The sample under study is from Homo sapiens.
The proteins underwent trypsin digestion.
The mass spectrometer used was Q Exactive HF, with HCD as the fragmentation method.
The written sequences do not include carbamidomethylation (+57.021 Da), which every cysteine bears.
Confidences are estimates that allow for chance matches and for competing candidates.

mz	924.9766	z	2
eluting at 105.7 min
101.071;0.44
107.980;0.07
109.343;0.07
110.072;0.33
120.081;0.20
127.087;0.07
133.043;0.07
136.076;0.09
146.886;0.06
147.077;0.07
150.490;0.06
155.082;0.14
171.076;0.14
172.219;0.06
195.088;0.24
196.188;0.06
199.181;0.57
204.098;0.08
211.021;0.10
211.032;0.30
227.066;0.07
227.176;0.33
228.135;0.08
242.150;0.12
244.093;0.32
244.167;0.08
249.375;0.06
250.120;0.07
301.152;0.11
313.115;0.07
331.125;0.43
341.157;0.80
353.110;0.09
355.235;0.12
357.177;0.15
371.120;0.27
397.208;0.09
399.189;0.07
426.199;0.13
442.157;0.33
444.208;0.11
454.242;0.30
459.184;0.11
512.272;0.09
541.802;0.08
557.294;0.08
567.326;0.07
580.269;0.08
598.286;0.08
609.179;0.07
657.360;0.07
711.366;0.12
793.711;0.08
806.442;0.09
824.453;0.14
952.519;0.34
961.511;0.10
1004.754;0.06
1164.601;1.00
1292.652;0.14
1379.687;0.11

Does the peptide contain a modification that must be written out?
No, nothing to report.

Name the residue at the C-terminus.
Glutamine [Q].

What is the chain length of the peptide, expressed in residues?
Residue count: 18.

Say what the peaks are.
- Imm-Q, 101.07
- Imm-H, 110.07
- y1, 147.08
- internal-HG, 195.09
- a2, 199.18
- y2, 204.10
- b2, 227.18
- internal-LN, 228.14
- internal-LQ, 242.15
- internal-QD, 244.09
- internal-QDS-H2O, 313.12
- internal-QDS, 331.13
- y3, 341.16
- b3, 355.24
- internal-LQD, 357.18
- internal-LQDS, 444.21
- y4, 454.24
- b5, 557.29
- y5, 567.33
- internal-PDGTLN, 598.29
- y9, 952.52
- y11, 1164.60
- y13, 1292.65
- y14, 1379.69

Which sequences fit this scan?
LLQDSGAPDGTLNIIHGQ (confident, 99%)

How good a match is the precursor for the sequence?
m/z calculated: 924.9761. Resulting error: +0.5 ppm.

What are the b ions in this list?
b2, b3 and b5.

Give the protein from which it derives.
Methylmalonate-semialdehyde/malonate-semialdehyde dehydrogenase [acylating], mitochondrial (ALDH6A1, Q02252), residues 224 to 241.

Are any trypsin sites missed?
None were missed.